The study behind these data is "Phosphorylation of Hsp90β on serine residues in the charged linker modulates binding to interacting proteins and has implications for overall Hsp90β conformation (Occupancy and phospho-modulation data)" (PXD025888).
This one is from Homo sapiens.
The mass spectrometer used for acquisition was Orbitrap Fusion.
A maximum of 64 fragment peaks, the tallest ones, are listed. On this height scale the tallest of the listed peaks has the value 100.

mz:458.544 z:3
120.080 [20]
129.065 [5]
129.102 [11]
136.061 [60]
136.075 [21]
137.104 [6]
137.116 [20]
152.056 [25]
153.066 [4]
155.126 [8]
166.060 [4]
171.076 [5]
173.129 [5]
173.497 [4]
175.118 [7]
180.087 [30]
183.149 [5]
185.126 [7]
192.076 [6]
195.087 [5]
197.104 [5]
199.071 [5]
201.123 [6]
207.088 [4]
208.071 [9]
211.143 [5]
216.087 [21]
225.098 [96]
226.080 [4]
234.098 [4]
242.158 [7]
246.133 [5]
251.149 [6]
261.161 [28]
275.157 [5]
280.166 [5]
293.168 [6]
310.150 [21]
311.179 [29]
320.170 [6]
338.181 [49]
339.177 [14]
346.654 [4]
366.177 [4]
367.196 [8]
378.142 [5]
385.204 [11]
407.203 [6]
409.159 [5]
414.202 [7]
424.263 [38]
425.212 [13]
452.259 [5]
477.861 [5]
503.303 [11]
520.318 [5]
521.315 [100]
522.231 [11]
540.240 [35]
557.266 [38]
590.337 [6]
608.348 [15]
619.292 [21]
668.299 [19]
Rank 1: SHISDQSPLS[+79.9663]SK[+8.0142] (prob. 75%); alternatively SHISDQSPLSS[+79.9663]K[+8.0142] (prob. 20%)
Protein match: Lamina-associated polypeptide 2, isoform alpha (TMPO, P42166)
Labelled peaks, assuming the first: {"521.32": "y5-H3PO4", "225.10": "b2", "338.18": "b3", "424.26": "y4-H3PO4", "540.24": "b5", "311.18": "y3-H3PO4", "261.16": "y5-H3PO4++", "310.15": "y5++", "619.29": "y5", "137.12": "y1-H2O", "668.30": "b6", "608.35": "y6-H3PO4", "425.21": "b4", "155.13": "y1", "242.16": "y2", "201.12": "internal IS", "320.17": "b3-H2O", "251.15": "internal HI", "407.20": "b4-H2O", "183.15": "internal PL-CO", "409.16": "y3", "197.10": "a2", "173.13": "internal IS-CO", "211.14": "internal PL", "378.14": "internal PLS[+79.9663]", "207.09": "b2-H2O"}